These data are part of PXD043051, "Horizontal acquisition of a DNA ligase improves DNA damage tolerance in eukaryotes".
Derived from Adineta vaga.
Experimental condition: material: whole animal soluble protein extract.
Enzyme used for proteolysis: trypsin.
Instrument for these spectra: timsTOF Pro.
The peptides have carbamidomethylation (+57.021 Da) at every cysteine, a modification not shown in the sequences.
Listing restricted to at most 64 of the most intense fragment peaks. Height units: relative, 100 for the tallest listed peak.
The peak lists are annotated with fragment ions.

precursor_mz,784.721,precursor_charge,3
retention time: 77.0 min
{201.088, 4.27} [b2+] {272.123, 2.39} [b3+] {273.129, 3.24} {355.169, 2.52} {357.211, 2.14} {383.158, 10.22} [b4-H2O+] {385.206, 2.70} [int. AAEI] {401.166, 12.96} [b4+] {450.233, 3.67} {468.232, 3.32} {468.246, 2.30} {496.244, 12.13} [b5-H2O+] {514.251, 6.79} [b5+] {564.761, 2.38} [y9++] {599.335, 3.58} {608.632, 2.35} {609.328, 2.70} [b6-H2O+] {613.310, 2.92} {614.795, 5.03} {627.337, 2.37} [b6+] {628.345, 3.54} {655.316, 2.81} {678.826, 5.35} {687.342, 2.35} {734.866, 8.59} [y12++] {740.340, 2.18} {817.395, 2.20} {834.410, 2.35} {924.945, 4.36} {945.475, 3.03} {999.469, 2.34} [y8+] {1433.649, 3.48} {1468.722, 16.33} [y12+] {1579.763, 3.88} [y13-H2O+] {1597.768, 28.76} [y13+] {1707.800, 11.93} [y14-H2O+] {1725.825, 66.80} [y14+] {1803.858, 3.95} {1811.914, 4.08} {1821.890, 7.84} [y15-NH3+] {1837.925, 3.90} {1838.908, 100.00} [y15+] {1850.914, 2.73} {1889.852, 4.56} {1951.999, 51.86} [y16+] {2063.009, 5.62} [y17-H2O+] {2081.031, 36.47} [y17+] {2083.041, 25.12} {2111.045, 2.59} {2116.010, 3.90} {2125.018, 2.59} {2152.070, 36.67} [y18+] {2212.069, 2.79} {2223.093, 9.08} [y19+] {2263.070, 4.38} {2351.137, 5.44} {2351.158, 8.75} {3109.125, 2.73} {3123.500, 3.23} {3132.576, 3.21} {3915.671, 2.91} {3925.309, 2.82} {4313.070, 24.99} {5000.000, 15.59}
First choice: EAAEILQELQVETYGTMDRR
How sure: secure, 99%
Next best: none
Modified residues: none; Monoisotopic mass: 2351.1427 Da; Backbone bonds with an ion: 10 of 19; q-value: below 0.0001; Precursor neutral mass: 2351.141 Da